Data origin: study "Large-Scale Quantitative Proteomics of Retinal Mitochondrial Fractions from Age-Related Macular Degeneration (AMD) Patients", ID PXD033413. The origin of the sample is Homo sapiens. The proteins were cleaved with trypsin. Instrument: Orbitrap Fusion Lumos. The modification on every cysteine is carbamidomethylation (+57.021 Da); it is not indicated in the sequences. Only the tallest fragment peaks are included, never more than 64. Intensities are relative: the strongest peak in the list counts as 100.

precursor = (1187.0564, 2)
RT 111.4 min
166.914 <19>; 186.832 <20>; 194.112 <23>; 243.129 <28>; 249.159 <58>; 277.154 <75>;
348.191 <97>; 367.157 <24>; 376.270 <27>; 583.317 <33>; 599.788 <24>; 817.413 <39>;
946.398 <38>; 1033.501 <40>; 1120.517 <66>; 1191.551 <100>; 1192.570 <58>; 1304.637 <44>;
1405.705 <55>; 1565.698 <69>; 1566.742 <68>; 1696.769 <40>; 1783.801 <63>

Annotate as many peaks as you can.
{"583.317": "y5", "817.413": "y7 +FS", "1033.501": "y9 +SE", "1120.517": "y10 +S", "1191.551": "y11 +A", "1304.637": "y12 +L", "1405.705": "y13 +T", "1565.698": "y14 +C", "1696.769": "y15 +M", "1783.801": "y16 +S", "277.154": "b2 +YL", "348.191": "b3 +A", "249.159": "a2"}

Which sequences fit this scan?
YLALESMCTLASSEFSHEAVK - 0.99

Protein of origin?
AP-2 complex subunit alpha-1 (AP2A1, O95782), residues 347 to 367; it is shared, with other genes numbering 1.

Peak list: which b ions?
b2 and b3.

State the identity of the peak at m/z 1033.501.
m/z 1033.501 is due to y9, that is, the last 9 residues (SEFSHEAVK), charge 1+.